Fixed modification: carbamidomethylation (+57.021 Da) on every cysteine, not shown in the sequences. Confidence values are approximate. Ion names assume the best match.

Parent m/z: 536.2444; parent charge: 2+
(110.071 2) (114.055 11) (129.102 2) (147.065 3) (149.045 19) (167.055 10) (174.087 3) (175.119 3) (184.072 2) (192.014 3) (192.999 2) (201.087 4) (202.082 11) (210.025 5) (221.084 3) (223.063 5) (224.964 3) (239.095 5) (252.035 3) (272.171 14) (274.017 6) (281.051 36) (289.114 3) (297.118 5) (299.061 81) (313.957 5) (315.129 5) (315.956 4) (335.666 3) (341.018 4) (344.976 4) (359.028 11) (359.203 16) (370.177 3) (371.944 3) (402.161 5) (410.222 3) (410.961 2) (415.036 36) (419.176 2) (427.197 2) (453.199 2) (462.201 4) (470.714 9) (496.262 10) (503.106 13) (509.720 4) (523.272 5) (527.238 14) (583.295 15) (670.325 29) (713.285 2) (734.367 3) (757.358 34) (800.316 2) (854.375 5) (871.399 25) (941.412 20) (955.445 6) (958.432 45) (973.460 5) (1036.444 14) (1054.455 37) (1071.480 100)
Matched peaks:
ion	m/z
y1 +R	175.119
y2 +P	272.171
y3 +S	359.203
y4 +H	496.262
y5 +S	583.295
y6 +S	670.325
y6++	335.666
y7 +S	757.358
y8 +N	871.399
y9 +S	958.432
b1 +(ac)-A	114.055
b2 +S	201.087
b3 +N	315.129
b4 +S	402.161
b7 +SSH	713.285
b8 +S	800.316
y7-H2O++	370.177
y8-NH3	854.375
y8-H2O++	427.197
y9-NH3	941.412
y9-H2O++	470.714
b3-H2O	297.118
prec-H2O++	527.238
prec	1071.480
internal-SNS	289.114
immonium H	110.071
Top candidate: (ac)-ASNSSSHSPR, probability 99%
Molecular formula: C41H66N16O18; Monoisotopic mass: 1070.4741 Da; Mass error: +0.1 ppm; Intensity explained: 51%; Backbone bonds with an ion: 9 of 9; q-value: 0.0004; Order taken from the database: none

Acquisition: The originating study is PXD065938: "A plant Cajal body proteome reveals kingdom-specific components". The sample material stems from Nicotiana benthamiana. Recorded for this sample: material: leaf nuclear fractions and isolated Cajal bodies; extract: fluorescence-activated sorted nuclei and particles, crosslink reversed; method: label-free, Orbitrap Exploris 480, top20 HCD; pooled peak list. Digested with trypsin. Where isotope peaks gave a fragment's charge, it was converted to its singly charged m/z.